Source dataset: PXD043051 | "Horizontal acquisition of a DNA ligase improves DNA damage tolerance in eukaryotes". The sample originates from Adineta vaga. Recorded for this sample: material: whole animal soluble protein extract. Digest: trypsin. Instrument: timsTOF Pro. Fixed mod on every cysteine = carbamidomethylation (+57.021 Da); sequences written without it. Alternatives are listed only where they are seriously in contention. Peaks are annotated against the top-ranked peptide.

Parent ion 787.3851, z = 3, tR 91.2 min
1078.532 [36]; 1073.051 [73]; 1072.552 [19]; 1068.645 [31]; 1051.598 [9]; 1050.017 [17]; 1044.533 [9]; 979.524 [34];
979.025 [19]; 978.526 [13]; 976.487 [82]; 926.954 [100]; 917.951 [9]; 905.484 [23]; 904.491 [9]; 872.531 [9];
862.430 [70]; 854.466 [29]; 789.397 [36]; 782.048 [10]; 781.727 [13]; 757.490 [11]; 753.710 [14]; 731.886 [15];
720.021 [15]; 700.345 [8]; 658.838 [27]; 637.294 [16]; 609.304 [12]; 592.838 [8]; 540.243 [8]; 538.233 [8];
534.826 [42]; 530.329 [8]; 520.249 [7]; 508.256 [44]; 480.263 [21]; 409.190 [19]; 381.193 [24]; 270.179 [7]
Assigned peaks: none
Peptide matches: unidentified